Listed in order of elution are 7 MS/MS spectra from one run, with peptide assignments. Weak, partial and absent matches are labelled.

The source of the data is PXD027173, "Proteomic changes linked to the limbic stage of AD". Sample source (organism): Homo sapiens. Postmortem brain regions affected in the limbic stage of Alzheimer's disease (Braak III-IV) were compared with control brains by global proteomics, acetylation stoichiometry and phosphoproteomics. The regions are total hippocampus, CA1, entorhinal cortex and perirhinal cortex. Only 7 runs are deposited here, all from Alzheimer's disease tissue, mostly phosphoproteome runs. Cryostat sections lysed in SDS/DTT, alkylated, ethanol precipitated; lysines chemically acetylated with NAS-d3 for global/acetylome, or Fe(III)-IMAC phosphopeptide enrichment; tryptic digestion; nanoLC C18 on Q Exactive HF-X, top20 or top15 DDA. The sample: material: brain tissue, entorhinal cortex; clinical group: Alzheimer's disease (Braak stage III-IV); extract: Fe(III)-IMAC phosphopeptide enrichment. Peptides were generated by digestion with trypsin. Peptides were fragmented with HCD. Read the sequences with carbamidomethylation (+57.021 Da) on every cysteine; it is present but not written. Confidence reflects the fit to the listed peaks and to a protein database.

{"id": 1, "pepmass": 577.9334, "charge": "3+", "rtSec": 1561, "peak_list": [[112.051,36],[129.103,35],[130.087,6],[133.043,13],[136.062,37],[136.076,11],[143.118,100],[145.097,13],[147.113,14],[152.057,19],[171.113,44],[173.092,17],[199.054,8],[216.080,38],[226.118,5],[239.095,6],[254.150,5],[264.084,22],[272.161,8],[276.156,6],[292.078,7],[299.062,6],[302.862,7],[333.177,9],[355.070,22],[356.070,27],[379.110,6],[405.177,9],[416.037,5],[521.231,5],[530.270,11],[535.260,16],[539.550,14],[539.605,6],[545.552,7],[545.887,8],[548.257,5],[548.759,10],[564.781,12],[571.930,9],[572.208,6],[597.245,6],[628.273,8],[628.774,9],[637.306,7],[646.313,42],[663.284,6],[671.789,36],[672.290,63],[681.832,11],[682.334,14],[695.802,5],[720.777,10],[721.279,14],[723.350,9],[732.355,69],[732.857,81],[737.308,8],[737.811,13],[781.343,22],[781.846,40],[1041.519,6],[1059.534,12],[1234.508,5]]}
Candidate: AVTAYS[Phospho]PEDEKKGEK (very strong, 99%)
Marked peaks: y1-H2O (129.103); y1-NH3 (130.087); Imm-Y (136.076); a2 (143.118); y1 (147.113); b2 (171.113); b3-H2O (254.150); b3 (272.161); y2 (276.156); y3 (333.177); y13 3+ (521.231); y9 2+ (530.270); y10-H3PO4 2+ (564.781); p-H2O 3+ (571.930); y11-H3PO4 2+ (646.313); y12-H3PO4 2+ (681.832); y12-H3PO4 2+ isotope (682.334); y13-H3PO4 2+ (732.355); y13-H3PO4 2+ isotope (732.857); y13 2+ (781.343); y13 2+ isotope (781.846); y9-H2O (1041.519); y9 (1059.534)

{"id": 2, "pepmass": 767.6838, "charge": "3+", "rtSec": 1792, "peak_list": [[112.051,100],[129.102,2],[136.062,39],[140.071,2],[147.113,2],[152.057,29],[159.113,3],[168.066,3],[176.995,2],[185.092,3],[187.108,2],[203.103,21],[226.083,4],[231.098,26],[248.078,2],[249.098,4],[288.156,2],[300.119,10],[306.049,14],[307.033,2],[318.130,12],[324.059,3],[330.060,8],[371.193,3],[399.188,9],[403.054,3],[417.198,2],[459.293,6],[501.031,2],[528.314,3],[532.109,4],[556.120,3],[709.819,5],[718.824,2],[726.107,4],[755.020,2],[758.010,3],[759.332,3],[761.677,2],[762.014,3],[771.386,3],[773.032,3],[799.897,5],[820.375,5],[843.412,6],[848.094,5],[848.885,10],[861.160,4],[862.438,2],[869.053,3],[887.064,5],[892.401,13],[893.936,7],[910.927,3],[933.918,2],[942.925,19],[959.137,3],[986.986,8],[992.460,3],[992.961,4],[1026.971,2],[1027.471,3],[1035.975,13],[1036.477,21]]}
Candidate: TESVTSGPM[Oxidation]SPEGSPSKS[Phospho]PSKK (moderate, 65%); else TESVTSGPM[Oxidation]SPEGS[Phospho]PSKSPSKK (very weak, 15%); else TESVTSGPM[Oxidation]S[Phospho]PEGSPSKSPSKK (very weak, 5%); else TESVTSGPM[Oxidation]SPEGSPS[Phospho]KSPSKK (very weak, 5%)
Same sequence; the site is what is uncertain.
Marked peaks (first sequence): y1-H2O (129.102); y1 (147.113); a2 (203.103); b2 (231.098); internal-SVT (288.156); b3-H2O (300.119); b3 (318.130); b4-H2O (399.188); b4 (417.198); y4 (459.293); y5-H3PO4 (528.314); p-H2O 3+ (761.677); p-NH3 3+ (762.014); y15-H3PO4 2+ (771.386); y16-H3PO4 2+ (799.897); y15 2+ (820.375); y17-H3PO4 2+ (843.412); y16 2+ (848.885); y17 2+ (892.401); y18-H3PO4 2+ (893.936); y18-CH4SO 2+ (910.927); y18-H2O 2+ (933.918); y18 2+ (942.925); y20-H3PO4 2+ (986.986); y19 2+ (992.460); y19 2+ isotope (992.961); y20-H2O 2+ (1026.971); y20-NH3 2+ (1027.471); y20 2+ (1035.975); y20 2+ isotope (1036.477)

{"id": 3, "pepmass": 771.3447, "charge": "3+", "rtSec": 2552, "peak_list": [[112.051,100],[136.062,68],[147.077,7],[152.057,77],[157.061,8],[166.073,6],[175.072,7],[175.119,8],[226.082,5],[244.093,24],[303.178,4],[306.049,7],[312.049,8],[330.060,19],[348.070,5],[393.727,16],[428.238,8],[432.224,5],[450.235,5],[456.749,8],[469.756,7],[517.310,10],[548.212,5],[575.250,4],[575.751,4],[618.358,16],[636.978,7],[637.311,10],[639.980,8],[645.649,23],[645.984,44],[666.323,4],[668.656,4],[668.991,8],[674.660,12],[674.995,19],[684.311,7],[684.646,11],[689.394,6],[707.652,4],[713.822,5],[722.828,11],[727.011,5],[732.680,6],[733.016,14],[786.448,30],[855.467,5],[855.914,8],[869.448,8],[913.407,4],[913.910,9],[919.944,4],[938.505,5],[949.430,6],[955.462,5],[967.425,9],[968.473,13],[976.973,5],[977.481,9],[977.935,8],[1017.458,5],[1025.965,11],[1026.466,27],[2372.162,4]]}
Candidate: SSSPGAGGGHSTSTSTS[Phospho]PATTLQR (moderate, 80%)
Marked peaks: a2 (147.077); b2-H2O (157.061); b2 (175.072); y1 (175.119); b3-H2O (244.093); y2 (303.178); y7 2+ (393.727); y8-H3PO4 2+ (428.238); y4 (517.310); y5 (618.358); y21 3+ (684.311); y21 3+ isotope (684.646); y6 (689.394); y7 (786.448); y8-H3PO4 (855.467); y18 2+ (913.407); y18 2+ isotope (913.910); y21-H3PO4 2+ (976.973); y21-H3PO4 2+ isotope (977.481); y21-NH3 2+ (1017.458); y21 2+ (1025.965); y21 2+ isotope (1026.466)

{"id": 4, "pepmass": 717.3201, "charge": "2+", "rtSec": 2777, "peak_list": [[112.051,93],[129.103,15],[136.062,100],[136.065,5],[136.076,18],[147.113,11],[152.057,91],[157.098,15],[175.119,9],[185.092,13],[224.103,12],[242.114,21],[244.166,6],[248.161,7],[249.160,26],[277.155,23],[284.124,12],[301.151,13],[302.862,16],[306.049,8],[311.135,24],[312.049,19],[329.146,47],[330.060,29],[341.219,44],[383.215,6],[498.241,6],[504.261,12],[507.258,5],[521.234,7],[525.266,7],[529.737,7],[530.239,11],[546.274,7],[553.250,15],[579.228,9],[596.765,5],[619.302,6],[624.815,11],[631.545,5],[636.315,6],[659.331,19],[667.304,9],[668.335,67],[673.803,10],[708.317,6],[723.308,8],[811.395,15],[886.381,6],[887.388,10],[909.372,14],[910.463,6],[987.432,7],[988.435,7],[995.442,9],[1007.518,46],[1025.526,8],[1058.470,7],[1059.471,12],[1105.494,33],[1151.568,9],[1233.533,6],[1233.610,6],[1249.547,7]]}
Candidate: SPGSPVGEGTGS[Phospho]PPK (moderate, 80%); else SPGSPVGEGT[Phospho]GSPPK (very weak, 15%)
Same sequence; the site is what is uncertain.
Marked peaks (first sequence): y1-H2O (129.103); y1 (147.113); a2 (157.098); b2 (185.092); b3-H2O (224.103); b3 (242.114); y2 (244.166); a4 (301.151); b4-H2O (311.135); b4 (329.146); y3 (341.219); y11-H3PO4 2+ (504.261); b6-H2O (507.258); b6 (525.266); y11 2+ (553.250); y12 2+ (596.765); y14-H3PO4 2+ (624.815); p-H3PO4 2+ (668.335); y14 2+ (673.803); p-H2O 2+ (708.317); y7 (723.308); y9-H3PO4 (811.395); y9 (909.372); y10-H3PO4 (910.463); b12-H3PO4 (995.442); y11-H3PO4 (1007.518); y11 (1105.494); y13-H3PO4 (1151.568); y13 (1249.547)

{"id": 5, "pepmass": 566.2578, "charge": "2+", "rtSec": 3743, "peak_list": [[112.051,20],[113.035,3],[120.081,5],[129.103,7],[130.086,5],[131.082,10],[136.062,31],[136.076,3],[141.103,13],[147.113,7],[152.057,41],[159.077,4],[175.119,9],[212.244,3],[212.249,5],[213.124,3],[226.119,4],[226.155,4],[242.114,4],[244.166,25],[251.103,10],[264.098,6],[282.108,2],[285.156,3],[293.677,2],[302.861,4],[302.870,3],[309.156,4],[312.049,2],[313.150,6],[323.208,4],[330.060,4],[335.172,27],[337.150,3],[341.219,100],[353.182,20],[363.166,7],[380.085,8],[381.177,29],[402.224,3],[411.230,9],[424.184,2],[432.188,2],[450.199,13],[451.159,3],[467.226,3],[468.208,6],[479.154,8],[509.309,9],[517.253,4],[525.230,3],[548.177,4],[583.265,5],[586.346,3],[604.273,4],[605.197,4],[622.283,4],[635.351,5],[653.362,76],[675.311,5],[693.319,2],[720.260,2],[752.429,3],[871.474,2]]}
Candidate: [Gln->pyro-Glu]-QTS[Phospho]VSGPAPPK (moderate, 75%); else [Gln->pyro-Glu]-QT[Phospho]SVSGPAPPK (very weak, 25%)
Same sequence; the site is what is uncertain.
Marked peaks (first sequence): y1-H2O (129.103); y1-NH3 (130.086); y1 (147.113); internal-GPA (226.119); y2-H2O (226.155); internal-SGP (242.114); y2 (244.166); b3-H3PO4 (282.108); internal-SGPA (313.150); y3-H2O (323.208); y3 (341.219); b3 (380.085); b4-H3PO4 (381.177); y9-H3PO4 2+ (411.230); a4 (451.159); b5-H3PO4 (468.208); b4 (479.154); y5 (509.309); b6-H3PO4 (525.230); b5-H2O (548.177); b6-H2O (605.197); b7-H3PO4 (622.283); y7-H2O (635.351); y7 (653.362); b8-H3PO4 (693.319); b7 (720.260); y8 (752.429)

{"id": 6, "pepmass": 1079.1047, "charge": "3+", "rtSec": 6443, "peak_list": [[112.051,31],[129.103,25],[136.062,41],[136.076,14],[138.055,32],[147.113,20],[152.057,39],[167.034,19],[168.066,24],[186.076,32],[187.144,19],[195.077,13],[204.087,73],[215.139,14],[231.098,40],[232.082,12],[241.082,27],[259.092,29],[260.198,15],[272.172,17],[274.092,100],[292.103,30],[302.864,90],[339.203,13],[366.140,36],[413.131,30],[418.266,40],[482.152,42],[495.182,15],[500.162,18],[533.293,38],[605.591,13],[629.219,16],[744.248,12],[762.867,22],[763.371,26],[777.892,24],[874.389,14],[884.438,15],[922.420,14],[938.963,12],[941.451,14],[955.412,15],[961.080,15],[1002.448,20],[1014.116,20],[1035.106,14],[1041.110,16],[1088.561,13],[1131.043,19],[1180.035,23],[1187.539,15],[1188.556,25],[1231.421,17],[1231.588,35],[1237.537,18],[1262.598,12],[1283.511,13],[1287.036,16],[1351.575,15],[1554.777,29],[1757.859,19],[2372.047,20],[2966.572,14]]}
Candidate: EEDGSFDYS[Phospho]DEDNKPLQGS[Phospho]QTSLDGTIK (very weak, 15%); else EEDGS[Phospho]FDYSDEDNKPLQGS[Phospho]QTSLDGTIK (very weak, 15%); else EEDGSFDY[Phospho]SDEDNKPLQGS[Phospho]QTSLDGTIK (very weak, 10%); else EEDGSFDY[Phospho]SDEDNKPLQGSQT[Phospho]SLDGTIK (very weak, 10%)
Same sequence; the site is what is uncertain.
Marked peaks (first sequence): y1-H2O (129.103); Imm-Y (136.076); y1 (147.113); a2 (231.098); b2-H2O (241.082); b2 (259.092); y2 (260.198); internal-PLQ (339.203); b4-H2O (413.131); y4 (418.266); b5-H2O (500.162); y5 (533.293); y14 2+ (762.867); y14 2+ isotope (763.371); y17 2+ (941.451); y11-H3PO4 (1088.561)

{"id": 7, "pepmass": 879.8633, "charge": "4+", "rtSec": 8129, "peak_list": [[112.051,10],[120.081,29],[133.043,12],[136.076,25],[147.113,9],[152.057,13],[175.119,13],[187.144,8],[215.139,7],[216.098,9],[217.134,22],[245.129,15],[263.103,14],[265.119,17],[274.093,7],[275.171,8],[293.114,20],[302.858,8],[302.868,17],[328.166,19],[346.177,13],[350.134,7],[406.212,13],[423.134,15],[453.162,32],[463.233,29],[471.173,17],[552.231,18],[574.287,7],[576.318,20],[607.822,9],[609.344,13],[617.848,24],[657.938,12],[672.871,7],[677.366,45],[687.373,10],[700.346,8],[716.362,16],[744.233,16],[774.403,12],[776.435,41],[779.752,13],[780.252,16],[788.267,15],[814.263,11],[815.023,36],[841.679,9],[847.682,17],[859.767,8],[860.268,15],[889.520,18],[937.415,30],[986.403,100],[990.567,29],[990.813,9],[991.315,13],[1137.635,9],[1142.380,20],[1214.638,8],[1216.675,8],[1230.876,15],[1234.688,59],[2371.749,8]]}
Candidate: YEQDS[Phospho]GHDSGSEDACFDSSQPFTLVTIGMQK (very weak, 35%); else YEQDSGHDS[Phospho]GSEDACFDSSQPFTLVTIGMQK (very weak, 35%); else YEQDSGHDSGS[Phospho]EDACFDSSQPFTLVTIGMQK (very weak, 25%)
Same sequence; the site is what is uncertain.
Marked peaks (first sequence): Imm-F (120.081); Imm-C(cam) (133.043); Imm-Y (136.076); y1 (147.113); internal-TL-CO (187.144); internal-TL (215.139); internal-SQ (216.098); internal-PF-CO (217.134); internal-PF (245.129); internal-FD (263.103); a2 (265.119); y2 (275.171); b2 (293.114); internal-PFT-H2O (328.166); internal-PFT (346.177); internal-FDS (350.134); y3 (406.212); internal-CFD (423.134); y4 (463.233); y5 (576.318); y11 2+ (617.848); y12-H2O 2+ (672.871); y6 (677.366); b13 2+ (744.233); y7 (776.435); b14 2+ (779.752); b14 2+ isotope (780.252); b15 2+ (859.767); b15 2+ isotope (860.268); y8 (889.520); y9 (990.567); b17 2+ (990.813); b17 2+ isotope (991.315); y10 (1137.635); y11-H2O (1216.675); y11 (1234.688)